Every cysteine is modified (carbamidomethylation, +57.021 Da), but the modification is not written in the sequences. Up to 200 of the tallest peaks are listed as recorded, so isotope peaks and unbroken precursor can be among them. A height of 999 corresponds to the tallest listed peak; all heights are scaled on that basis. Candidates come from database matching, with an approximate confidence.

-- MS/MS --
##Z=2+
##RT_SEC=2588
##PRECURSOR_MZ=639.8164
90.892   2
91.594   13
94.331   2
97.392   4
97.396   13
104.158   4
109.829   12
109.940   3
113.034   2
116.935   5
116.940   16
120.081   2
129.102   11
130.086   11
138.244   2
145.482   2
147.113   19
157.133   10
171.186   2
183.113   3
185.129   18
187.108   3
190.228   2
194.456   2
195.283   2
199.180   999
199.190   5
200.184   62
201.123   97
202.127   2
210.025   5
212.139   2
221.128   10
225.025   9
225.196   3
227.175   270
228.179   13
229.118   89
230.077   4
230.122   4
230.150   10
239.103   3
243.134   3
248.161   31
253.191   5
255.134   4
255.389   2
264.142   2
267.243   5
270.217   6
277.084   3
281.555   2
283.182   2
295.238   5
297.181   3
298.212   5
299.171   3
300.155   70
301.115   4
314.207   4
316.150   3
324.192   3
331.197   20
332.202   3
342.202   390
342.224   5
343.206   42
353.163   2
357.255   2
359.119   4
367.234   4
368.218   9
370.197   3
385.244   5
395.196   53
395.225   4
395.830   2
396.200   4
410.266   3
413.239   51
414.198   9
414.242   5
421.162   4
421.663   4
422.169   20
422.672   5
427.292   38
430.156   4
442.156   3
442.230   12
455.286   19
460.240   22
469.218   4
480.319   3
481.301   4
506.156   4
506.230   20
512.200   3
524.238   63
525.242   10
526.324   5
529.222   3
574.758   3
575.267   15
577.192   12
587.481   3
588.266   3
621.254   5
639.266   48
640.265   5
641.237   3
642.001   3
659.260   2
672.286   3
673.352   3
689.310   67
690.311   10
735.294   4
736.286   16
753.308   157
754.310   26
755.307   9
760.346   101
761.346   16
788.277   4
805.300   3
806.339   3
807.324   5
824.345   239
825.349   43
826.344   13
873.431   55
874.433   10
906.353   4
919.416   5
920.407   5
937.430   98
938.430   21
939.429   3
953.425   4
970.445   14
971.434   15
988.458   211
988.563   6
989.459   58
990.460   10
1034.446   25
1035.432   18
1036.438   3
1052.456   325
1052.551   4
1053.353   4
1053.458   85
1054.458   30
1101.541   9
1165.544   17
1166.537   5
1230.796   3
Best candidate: LIDLANDEM[Oxidation]TK
Assignment confidence: 99%
Theoretical neutral mass: 1277.6173 Da
Cleavages seen: 9 of 10
Source protein: Protein disulfide-isomerase (PLOB_00012322, A0ABN8QYD3)
Neutral mass: 1277.618 Da
Order taken from the database: N6-D7
Fragment ions:
* 129.102 = y1-H2O
* 130.086 = y1-NH3
* 147.113 = y1
* 157.133 = LA-CO internal
* 185.129 = LA internal
* 199.180 = a2
* 200.184 = a2 13C
* 201.123 = ID-CO internal
* 202.127 = ID-CO internal 13C
* 227.175 = b2
* 228.179 = b2 13C
* 229.118 = ID internal
* 230.077 = ND internal
* 230.122 = ID internal 13C
* 230.150 = y2-H2O
* 248.161 = y2
* 277.084 = EM[Oxidation] internal
* 299.171 = LAN internal
* 300.155 = DLA internal
* 301.115 = AND internal
* 314.207 = a3
* 324.192 = b3-H2O
* 331.197 = y3-CH4SO
* 332.202 = y3-CH4SO 13C
* 342.202 = b3
* 343.206 = b3 13C
* 359.119 = NDE internal
* 395.196 = y3
* 396.200 = y3 13C
* 413.239 = IDLA internal
* 414.198 = DLAN internal
* 414.242 = IDLA internal 13C
* 427.292 = a4
* 430.156 = ANDE internal
* 455.286 = b4
* 460.240 = y4-CH4SO
* 469.218 = y8²⁺
* 506.156 = NDEM[Oxidation] internal
* 506.230 = y4-H2O
* 524.238 = y4
* 525.242 = y4 13C
* 526.324 = b5
* 574.758 = y10-NH3²⁺
* 575.267 = y5-CH4SO
* 621.254 = y5-H2O
* 689.310 = y6-CH4SO
* 690.311 = y6-CH4SO 13C
* 735.294 = y6-H2O
* 736.286 = y6-NH3
* 753.308 = y6
* 754.310 = y6 13C
* 755.307 = y6 13C2
* 760.346 = y7-CH4SO
* 761.346 = y7-CH4SO 13C
* 806.339 = y7-H2O
* 807.324 = y7-NH3
* 824.345 = y7
* 825.349 = y7 13C
* 873.431 = y8-CH4SO
* 874.433 = y8-CH4SO 13C
* 919.416 = y8-H2O
* 920.407 = y8-NH3
* 937.430 = y8
* 938.430 = y8 13C
* 939.429 = y8 13C2
* 988.458 = y9-CH4SO
* 989.459 = y9-CH4SO 13C
* 990.460 = y9-CH4SO 13C2
* 1034.446 = y9-H2O
* 1035.432 = y9-NH3
* 1036.438 = y9-NH3 13C
* 1052.456 = y9
* 1053.458 = y9 13C
* 1054.458 = y9 13C2
* 1101.541 = y10-CH4SO
* 1165.544 = y10

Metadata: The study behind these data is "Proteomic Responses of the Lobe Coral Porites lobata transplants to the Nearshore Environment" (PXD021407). Species of origin: Porites lobata. Reciprocal transplant experiment with lobe coral colonies from a polluted nearshore site and a less polluted offshore site, testing whether the populations are locally adapted. Fragments of three colonies per population were back- or cross-transplanted for 30 days (4 origin-by-site treatments) and the coral host proteome was compared. Sample conditions: material: coral fragment; extract: host S9 post-mitochondrial protein fraction, tryptic digest. Digestion protease: trypsin. MS/MS on Q Exactive, fragmentation by HCD.